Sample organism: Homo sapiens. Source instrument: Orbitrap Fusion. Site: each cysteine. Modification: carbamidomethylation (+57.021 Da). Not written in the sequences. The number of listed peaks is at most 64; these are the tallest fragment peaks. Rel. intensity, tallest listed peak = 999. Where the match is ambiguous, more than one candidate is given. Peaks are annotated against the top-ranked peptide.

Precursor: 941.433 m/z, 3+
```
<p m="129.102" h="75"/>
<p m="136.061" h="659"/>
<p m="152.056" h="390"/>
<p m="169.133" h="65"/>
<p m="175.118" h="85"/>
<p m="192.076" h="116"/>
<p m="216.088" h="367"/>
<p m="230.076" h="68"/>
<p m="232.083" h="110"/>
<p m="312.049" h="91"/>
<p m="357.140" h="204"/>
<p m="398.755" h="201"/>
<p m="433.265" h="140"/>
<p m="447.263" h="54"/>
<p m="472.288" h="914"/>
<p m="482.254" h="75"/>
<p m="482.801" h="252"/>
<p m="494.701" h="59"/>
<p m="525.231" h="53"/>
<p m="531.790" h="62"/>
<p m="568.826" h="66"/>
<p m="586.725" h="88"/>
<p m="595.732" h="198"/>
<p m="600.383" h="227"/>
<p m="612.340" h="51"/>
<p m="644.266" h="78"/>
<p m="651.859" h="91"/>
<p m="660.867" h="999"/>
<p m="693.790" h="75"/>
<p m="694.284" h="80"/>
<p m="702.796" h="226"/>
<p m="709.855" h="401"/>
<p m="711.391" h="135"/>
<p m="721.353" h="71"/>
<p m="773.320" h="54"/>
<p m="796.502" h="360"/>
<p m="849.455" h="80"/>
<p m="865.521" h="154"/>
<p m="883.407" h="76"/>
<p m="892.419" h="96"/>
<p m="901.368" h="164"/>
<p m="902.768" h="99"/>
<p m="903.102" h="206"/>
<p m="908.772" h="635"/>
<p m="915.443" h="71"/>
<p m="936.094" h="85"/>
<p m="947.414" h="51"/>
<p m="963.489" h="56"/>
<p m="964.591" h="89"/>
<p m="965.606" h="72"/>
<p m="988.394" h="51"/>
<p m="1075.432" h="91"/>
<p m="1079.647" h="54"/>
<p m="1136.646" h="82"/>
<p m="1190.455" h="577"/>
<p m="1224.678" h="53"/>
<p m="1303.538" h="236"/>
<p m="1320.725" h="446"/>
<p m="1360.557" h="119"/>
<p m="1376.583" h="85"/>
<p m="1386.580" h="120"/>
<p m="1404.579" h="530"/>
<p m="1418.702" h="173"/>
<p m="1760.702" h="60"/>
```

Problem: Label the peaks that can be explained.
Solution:
175.118 y1 +R
472.288 y4 +PLS
600.383 y5 +K
796.502 y7 +PV
398.755 y7²⁺
482.254 y8²⁺ +S(+79.97)
531.790 y9²⁺ +V
1418.702 y13
709.855 y13²⁺
903.102 y24³⁺
230.076 b2 +DN
644.266 b5 +EER
901.368 b7 +EQ
988.394 b8 +S
494.701 b8²⁺
1075.432 b9 +S
1190.455 b10 +D
595.732 b10²⁺
1303.538 b11 +L
1404.579 b12 +T
702.796 b12²⁺
1760.702 b16
865.521 y8-H3PO4
433.265 y8-H3PO4²⁺
964.591 y9-H3PO4
482.801 y9-H3PO4²⁺
1136.646 y11-H3PO4
568.826 y11-H3PO4²⁺
612.340 y12-H3PO4²⁺
1320.725 y13-H3PO4
660.867 y13-H3PO4²⁺
711.391 y14-H3PO4²⁺
586.725 b10-H2O²⁺
1386.580 b12-H2O
693.790 b12-H2O²⁺
694.284 b12-NH3²⁺
1376.583 a12
908.772 p-H3PO4³⁺
357.140 int. PSGD
965.606 y9-H3PO4 13C

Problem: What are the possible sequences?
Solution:
* DNEEREQSSDLTPSGDVS(+79.97)PVKPLSR (secure)